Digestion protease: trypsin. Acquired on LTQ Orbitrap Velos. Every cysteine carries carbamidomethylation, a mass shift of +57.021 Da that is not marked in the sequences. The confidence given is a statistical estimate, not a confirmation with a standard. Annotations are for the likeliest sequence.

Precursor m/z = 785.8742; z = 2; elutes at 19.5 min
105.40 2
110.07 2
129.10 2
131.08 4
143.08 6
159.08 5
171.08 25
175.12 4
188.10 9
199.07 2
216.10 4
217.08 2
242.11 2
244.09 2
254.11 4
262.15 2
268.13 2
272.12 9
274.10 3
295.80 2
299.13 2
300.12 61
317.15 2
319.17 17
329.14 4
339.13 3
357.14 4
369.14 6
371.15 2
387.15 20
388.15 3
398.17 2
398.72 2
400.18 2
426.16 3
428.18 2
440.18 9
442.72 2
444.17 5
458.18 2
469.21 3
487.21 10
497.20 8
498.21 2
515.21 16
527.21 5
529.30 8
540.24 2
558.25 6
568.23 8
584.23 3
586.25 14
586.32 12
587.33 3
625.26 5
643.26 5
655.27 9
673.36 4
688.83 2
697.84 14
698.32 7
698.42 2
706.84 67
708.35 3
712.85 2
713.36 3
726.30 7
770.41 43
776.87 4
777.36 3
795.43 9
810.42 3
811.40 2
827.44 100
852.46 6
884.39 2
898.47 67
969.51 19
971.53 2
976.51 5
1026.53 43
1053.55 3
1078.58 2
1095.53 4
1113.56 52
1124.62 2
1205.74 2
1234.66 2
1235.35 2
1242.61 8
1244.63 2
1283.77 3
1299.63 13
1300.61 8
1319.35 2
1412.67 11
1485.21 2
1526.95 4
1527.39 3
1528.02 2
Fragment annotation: 175.12 y1 | 262.15 y2 | 319.17 y3 | 529.30 y5 | 673.36 y7 | 770.41 y8 | 827.44 y9 | 898.47 y10 | 969.51 y11 | 1026.53 y12 | 1113.56 y13 | 1242.61 y14 | 1299.63 y15 | 1412.67 y16 | 706.84 y16++ | 159.08 b2 | 272.12 b3 | 329.14 b4 | 697.84 y16-H2O++ | 698.32 y16-NH3++ | 254.11 b3-H2O | 440.18 b5-H2O | 527.21 b6-H2O | 584.23 b7-H2O | 655.27 b8-H2O | 726.30 b9-H2O | 131.08 a2 | 776.87 precursor-H2O++ | 777.36 precursor-NH3++ | 143.08 int(AA) | 171.08 int(P[+15.9949]G) | 199.07 int(ES-H2O) | 216.10 int(SGA) | 217.08 int(ES) | 242.11 int(GPS) | 274.10 int(GES) | 299.13 int(GPSG) | 300.12 int(P[+15.9949]GE) | 387.15 int(P[+15.9949]GES) | 515.21 int(P[+15.9949]GESGA)
ID: GTP[+15.9949]GESGAAGPSGPIGSR
Probability correct: 0.90
Competing matches: n/a
Modified residues: oxidation on P3; Mass error: -2.8 ppm; Explained intensity: 75%; Bonds covered: 14 of 17; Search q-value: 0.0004; Measured neutral mass: 1569.734 Da; Residues the ladder does not order: G1-T2, S12-G13, P14-I15